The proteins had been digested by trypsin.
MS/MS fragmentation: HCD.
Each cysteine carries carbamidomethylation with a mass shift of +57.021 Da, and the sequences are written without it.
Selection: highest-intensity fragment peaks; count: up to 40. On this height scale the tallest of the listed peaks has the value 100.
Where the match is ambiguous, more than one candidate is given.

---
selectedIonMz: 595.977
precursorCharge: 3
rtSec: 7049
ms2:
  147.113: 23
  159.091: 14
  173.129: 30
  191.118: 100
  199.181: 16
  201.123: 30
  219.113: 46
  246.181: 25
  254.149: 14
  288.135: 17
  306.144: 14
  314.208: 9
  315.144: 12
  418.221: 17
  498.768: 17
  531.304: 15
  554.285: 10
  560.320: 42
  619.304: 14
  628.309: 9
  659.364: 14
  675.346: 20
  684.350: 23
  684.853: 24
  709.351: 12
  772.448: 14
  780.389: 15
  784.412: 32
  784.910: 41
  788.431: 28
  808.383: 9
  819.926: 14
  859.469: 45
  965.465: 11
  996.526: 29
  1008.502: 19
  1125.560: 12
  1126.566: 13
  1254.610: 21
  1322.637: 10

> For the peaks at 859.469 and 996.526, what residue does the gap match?
The gap comes to 137.057. The residue that fits is histidine (H), residue mass 137.059.

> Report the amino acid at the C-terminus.
K, lysine.

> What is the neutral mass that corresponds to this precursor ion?
(m/z − 1.00728) × 3 = 1784.909 Da.

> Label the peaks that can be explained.
147.113 (y1) | 159.091 (imm(W)) | 173.129 (int SL-CO) | 191.118 (a2) | 201.123 (int SL) | 219.113 (b2) | 246.181 (y2) | 288.135 (b3-H2O) | 306.144 (b3) | 314.208 (int SLI) | 315.144 (int WQ) | 498.768 (y8^2) | 554.285 (y9-H2O^2) | 560.320 (y4) | 675.346 (y5) | 684.350 (y11^2) | 684.853 (y11^2+i) | 784.412 (y13^2) | 784.910 (y13^2+i) | 788.431 (y6) | 819.926 (y14^2) | 859.469 (y7) | 996.526 (y8) | 1125.560 (y9) | 1126.566 (y9+i) | 1254.610 (y10)

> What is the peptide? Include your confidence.
* FASLIEEHALDWQVK (prob. 0.99)

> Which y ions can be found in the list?
y1, y2, y4, y5, y6, y7, y8, y9, y10, y11, y13 and y14.

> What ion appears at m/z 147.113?
The signal at m/z 147.113 is annotated y1: the last residue (K), charge 1+.

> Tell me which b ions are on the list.
b2 and b3.